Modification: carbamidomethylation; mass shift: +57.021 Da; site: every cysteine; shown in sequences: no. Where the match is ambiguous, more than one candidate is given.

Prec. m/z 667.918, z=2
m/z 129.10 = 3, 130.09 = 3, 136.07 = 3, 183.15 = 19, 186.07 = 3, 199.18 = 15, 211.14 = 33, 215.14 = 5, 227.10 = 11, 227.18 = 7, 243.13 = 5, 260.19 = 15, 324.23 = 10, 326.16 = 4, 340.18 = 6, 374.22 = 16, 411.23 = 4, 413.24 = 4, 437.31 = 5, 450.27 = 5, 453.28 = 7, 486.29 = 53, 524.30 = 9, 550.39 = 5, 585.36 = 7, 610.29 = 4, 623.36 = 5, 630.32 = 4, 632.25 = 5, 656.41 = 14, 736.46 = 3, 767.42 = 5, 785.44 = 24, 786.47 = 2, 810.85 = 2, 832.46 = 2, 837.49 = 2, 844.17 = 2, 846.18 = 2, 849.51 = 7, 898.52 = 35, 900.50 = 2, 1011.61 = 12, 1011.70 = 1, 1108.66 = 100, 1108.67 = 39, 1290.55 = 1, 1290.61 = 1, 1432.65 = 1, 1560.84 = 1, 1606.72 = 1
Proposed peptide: LIPLIEAVPELK - likely; else LIPIIEAVPELK - unlikely
These differ only by I and L, which have the same mass.
Peak identities (first sequence):
- y1-NH3, 130.09
- internal-IP-CO, 183.15
- a2, 199.18
- internal-IP, 211.14
- internal-IE-CO, 215.14
- b2, 227.18
- internal-IE, 243.13
- y2, 260.19
- b3, 324.23
- internal-PEL, 340.18
- b4, 437.31
- y4, 486.29
- b5, 550.39
- y5, 585.36
- y6, 656.41
- y7-H2O, 767.42
- y7, 785.44
- y8, 898.52
- y9, 1011.61
- y10, 1108.66

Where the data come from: Proteins were digested with trypsin. Acquired on TripleTOF 5600.